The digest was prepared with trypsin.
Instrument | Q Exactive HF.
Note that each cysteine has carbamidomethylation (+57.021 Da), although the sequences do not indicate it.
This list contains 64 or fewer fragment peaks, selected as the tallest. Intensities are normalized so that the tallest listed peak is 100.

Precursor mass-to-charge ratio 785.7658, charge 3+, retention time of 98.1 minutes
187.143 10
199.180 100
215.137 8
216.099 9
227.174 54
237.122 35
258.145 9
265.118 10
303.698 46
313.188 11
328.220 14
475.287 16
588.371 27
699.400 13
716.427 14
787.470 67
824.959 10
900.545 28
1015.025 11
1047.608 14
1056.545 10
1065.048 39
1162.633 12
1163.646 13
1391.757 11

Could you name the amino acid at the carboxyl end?
Lysine, written K.

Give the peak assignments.
475.29 = y4, 588.37 = y5 +L, 716.43 = y6 +Q, 787.47 = y7 +A, 900.55 = y8 +L, 1047.61 = y9 +F, 1162.63 = y10 +D, 1391.76 = y12 +TK, 824.96 = y14²⁺ +KE, 1065.05 = y18²⁺, 227.17 = b2 +LL, 328.22 = b3 +T, 699.40 = y6-NH3, 1056.55 = y18-NH3²⁺, 199.18 = a2, 187.14 = int(LT-CO), 215.14 = int(LT), 237.12 = int(TY-CO), 258.15 = int(KE), 265.12 = int(TY), 1163.65 = y10 iso1

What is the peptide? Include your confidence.
LLTYTDKETKDFLAQLSQLK, confident

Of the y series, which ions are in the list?
y4, y5, y6, y7, y8, y9, y10, y12, y14 and y18.